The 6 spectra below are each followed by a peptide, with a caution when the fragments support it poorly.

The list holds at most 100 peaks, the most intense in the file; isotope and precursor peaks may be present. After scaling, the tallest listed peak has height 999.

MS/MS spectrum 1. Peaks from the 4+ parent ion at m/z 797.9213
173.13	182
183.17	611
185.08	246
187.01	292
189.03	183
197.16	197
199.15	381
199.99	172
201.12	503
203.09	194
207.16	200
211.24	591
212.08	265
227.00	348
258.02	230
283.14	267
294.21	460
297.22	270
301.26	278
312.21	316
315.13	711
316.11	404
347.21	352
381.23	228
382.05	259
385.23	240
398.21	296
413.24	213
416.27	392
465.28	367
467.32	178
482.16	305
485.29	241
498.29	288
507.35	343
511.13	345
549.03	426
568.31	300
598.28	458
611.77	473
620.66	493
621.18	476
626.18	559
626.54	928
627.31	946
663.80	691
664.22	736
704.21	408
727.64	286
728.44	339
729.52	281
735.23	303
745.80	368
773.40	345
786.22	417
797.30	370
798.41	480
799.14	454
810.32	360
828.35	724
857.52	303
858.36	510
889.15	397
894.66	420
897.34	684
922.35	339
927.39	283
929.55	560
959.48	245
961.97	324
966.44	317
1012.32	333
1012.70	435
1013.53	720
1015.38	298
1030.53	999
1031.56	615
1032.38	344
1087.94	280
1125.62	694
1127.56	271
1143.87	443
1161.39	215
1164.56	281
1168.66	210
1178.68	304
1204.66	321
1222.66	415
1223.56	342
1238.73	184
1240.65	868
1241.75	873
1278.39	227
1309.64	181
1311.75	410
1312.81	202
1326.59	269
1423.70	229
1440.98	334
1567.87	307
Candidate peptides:
- IIGFHGSAGGN(deam)LNSLGAYFAPLTTTTPLTPAK: fairly high
- IIGFHGSAGGNLN(deam)SLGAYFAPLTTTTPLTPAK: very low
Backbone bonds with an ion: 15 of 31 | Order not shown by the fragments: G3-H5, G6-G10, N13-S14, L15-A17, Y18-F19, P21-L22, P27-L28, P30-K32
Fragment annotation for the first candidate:
a2 199.15
b2 227.00
y3-H2O 297.22
y3 315.13
y4-H2O 398.21
b4-H2O 413.24
y4 416.27
b5 568.31
y6 626.54
b14++ 663.80
y8 828.35
b10 897.34
y9 929.55
b11 1012.32
y10 1030.53
y10 13C 1031.56
b12 1125.62
y12 1240.65
b14-NH3 1309.64
y13 1311.75
y13 13C 1312.81
b14 1326.59
b17 1567.87

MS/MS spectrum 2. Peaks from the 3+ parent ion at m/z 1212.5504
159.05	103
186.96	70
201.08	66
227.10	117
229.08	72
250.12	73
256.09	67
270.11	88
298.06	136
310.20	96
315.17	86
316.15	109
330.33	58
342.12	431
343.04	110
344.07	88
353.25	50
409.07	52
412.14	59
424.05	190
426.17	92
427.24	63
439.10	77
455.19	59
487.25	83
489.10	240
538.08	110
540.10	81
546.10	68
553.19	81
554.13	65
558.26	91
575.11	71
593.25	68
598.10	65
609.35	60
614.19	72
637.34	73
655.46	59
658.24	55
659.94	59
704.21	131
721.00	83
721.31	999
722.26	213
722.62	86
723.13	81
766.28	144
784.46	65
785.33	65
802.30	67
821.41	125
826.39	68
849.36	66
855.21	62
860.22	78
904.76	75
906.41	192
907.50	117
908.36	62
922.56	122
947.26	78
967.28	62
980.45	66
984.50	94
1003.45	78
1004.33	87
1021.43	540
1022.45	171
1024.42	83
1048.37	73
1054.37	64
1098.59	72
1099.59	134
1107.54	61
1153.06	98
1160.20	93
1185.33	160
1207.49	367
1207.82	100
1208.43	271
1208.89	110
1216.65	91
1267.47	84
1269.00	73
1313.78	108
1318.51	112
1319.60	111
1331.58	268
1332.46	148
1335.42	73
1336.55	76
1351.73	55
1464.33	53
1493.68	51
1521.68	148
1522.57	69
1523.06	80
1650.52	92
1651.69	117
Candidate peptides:
- VSLTC(cam)M(ox)ITDFFPEDITVEWQWN(deam)GQPAENYK: high
Backbone bonds with an ion: 12 of 29 | Order not shown by the fragments: V1-S2, L3-I7, D9-F11, P12-E18, W19-Q20, P25-A26, E27-N28, Y29-K30
Fragment annotation:
imm(W) 159.05
b2 186.96
y2 310.20
y4 553.19
y6-NH3 704.21
y6 721.31
y6 13C 722.26
b7 821.41
y7 849.36
y8 906.41
y8 13C 907.50
b8 922.56
b17-H2O++ 984.50
y9-H2O 1003.45
y9-NH3 1004.33
y9 1021.43
y9 13C 1022.45
y19++ 1153.06
y10 1207.49
y11-NH3 1318.51
y11-NH3 13C 1319.60
b11 1331.58
b11 13C 1332.46
y12 1521.68
y12 13C 1522.57

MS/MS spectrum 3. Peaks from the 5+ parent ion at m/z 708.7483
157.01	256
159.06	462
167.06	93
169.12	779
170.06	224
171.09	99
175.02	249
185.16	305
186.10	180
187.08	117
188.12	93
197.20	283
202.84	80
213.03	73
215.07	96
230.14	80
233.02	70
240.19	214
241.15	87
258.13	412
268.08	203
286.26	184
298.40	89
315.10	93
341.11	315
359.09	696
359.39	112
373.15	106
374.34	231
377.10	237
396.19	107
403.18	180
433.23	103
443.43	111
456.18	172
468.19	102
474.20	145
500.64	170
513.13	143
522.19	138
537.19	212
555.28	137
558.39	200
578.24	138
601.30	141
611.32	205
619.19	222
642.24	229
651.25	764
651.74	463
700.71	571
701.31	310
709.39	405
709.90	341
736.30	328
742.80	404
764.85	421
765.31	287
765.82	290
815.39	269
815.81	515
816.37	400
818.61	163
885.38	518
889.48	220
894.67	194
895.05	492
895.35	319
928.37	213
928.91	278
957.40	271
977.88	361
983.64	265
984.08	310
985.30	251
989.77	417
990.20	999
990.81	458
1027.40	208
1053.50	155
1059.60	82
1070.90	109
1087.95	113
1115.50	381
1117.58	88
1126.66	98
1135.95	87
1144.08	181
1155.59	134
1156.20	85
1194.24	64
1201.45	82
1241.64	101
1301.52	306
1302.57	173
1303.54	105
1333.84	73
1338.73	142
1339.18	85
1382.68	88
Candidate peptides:
- SSTTPVPSTPLK(cam)LTAEGGETGAVWDDGSHDDVKK: low
- SSTTPVPSTPLKLTAEGGE(cam)TGAVWDDGSHDDVKK: very low
- SSTTPVPSTPLKLTAE(cam)GGETGAVWDDGSHDDVKK: very low
Fragment annotation for the first candidate:
b2-H2O 157.01
imm(W) 159.06
b2 175.02
b3-H2O or y2-NH3 258.13
b4-H2O 359.09
y3 374.34
b4 377.10
y8++ 443.43
b5-H2O 456.18
b5 474.20
b6-H2O 555.28
y10++ 558.39
y11++ 651.25
y13++ 736.30
y14++ 764.85
y15++ 815.39
y8 885.38
y25+++ 895.05
y28+++ 990.20
b22++ 1070.90
y21++ 1087.95
y10 1115.50
y22++ 1144.08
y11 1301.52
y11 13C 1302.57
y12-H2O 1382.68

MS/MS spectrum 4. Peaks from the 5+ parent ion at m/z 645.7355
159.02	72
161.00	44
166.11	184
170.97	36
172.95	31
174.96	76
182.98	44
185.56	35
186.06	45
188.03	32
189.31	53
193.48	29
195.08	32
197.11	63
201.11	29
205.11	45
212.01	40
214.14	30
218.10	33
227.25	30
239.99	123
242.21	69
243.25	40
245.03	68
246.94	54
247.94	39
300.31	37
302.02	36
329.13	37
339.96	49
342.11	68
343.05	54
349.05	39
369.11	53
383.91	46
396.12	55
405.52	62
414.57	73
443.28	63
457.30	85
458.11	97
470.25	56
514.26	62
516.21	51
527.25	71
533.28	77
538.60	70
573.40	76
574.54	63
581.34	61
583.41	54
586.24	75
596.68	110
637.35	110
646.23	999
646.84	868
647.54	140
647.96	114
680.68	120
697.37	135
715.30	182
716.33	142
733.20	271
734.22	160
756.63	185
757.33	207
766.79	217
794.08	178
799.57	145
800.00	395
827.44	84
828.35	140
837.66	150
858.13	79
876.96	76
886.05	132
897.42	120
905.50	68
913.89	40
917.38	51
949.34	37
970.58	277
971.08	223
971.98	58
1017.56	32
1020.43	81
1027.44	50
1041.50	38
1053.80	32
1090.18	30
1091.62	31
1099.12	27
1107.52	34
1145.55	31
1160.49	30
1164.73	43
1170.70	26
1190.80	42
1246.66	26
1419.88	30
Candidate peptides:
- QTSPPFGLEAGTVFELKEEGH(cam)KIVGFHGR: low
- QTSPPFGLEAGTVFELK(cam)EEGHKIVGFHGR: very low
- QTSPPFGLEAGTVFELKEE(cam)GHKIVGFHGR: very low
- QTSPPFGLEAGTVFELKE(cam)EGHKIVGFHGR: very low
Fragment annotation for the first candidate:
y1 174.96
b2-H2O 212.01
y2-H2O 214.14
y3 369.11
b4-H2O 396.12
y8++ 457.30
y4 516.21
y5 573.40
y17+++ 680.68
b7-H2O 697.37
b7 715.30
y19+++ 733.20
y21+++ 800.00
b8 828.35
y22+++ or b16++ 837.66
y15++ 897.42
y16++ 970.58
y17++ 1020.43
y19-H2O++ 1090.18
y19++ 1099.12
y9 1107.52
y10 1164.73
y22-H2O++ 1246.66
b26-H2O++ 1419.88

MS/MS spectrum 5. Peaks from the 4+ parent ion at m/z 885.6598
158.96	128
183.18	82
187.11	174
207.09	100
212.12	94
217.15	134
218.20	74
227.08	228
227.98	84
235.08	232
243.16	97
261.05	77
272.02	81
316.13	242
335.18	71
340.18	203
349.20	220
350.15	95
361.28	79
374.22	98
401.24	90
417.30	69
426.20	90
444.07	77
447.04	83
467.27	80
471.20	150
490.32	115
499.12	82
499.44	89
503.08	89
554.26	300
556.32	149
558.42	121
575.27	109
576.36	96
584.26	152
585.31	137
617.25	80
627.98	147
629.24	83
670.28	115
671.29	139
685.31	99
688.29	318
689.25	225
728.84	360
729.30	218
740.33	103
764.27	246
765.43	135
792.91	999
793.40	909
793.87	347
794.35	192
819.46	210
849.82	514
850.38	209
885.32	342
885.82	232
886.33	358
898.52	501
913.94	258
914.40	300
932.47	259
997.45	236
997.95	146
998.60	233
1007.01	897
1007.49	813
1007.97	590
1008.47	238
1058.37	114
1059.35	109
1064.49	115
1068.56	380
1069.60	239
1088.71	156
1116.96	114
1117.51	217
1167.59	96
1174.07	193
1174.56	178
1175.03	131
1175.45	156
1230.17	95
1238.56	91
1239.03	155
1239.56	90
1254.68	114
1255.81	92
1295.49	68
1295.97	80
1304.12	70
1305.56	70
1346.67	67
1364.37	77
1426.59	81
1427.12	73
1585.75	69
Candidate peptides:
- YANPEIMIMENGYGEELGASDSVAVGTADHNRK with an M+1 precursor: low
- YANPEIMIMEN(deam)GYGEELGASDSVAVGTADHNRK: very low
Fragment annotation for the first candidate:
a2 207.09
b2-H2O 217.15
b2 235.08
y5++ 335.18
b3 349.20
y3 417.30
y9++ 499.44
y4 554.26
b5 575.27
y11++ 584.26
y12++ 627.98
b6-H2O 670.28
b6-NH3 671.29
y13++ 685.31
b6 688.29
y14++ 728.84
y6 740.33
y16++ 792.91
b7 819.46
y17++ 849.82
y8 898.52
y18++ 913.94
b8 932.47
y9 997.45
y20++ 1007.01
y10 1068.56
y10 13C 1069.60
y21++ 1088.71
y22++ 1117.51
y11 1167.59
y23++ 1174.07
y24++ 1239.03
y12 1254.68
y12 13C 1255.81
y25++ 1304.12
b12-NH3 1346.67
y27++ or b28-H2O++ 1426.59

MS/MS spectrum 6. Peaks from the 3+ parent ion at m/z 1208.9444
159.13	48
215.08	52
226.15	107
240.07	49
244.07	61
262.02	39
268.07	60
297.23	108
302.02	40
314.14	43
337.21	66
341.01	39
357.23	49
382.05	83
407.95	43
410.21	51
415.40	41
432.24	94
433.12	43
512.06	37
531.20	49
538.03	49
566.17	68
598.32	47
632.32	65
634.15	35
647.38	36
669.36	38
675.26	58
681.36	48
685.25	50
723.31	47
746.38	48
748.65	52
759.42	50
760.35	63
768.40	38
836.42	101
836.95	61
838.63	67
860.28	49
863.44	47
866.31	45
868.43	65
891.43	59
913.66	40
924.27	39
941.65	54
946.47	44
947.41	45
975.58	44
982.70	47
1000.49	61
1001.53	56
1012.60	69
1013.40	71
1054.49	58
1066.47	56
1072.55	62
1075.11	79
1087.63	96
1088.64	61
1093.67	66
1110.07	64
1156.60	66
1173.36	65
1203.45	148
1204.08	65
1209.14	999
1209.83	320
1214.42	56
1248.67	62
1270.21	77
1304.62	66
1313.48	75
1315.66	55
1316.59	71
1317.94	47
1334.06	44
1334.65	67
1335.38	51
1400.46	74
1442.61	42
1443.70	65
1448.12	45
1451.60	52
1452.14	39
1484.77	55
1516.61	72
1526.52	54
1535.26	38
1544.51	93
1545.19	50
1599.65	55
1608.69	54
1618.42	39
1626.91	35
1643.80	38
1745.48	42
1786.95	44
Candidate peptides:
- GPAAIQK(cam)NYSPYYNTIDDLKDQIVDLTVGNNK: fairly high
Backbone bonds with an ion: 18 of 31 | Order not shown by the fragments: G1-A3, N8-Y9, P11-Y12, Y13-T15, D17-L19, D21-Q22, D25-L26, G29-K32
Fragment annotation:
b3 226.15
b4 297.23
y3-H2O 357.23
b5 410.21
y4 432.24
y5 531.20
y6 632.32
y17+++ 634.15
b7 723.31
y20+++ 760.35
y8 860.28
b15++ 863.44
y24-H2O+++ 924.27
b9 1000.49
y10 1072.55
b10 1087.63
b10 13C 1088.64
y23++ 1313.48
y12 1315.66
b23++ 1334.06
y13 1443.70
y25++ 1451.60
y26-H2O++ 1535.26
y26++ 1544.51
y27++ 1608.69
y16 1786.95

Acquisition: The sample comes from Arabidopsis thaliana. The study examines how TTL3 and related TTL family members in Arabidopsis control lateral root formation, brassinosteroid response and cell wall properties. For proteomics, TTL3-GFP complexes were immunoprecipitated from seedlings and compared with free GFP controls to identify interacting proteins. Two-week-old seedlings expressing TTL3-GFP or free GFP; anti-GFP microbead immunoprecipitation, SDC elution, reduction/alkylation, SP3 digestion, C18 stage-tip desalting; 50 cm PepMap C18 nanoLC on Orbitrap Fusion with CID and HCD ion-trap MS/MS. Protein digestion was performed with trypsin. Acquisition instrument: Orbitrap Fusion. Fragments were measured at unit resolution, so match them within 0.5 m/z.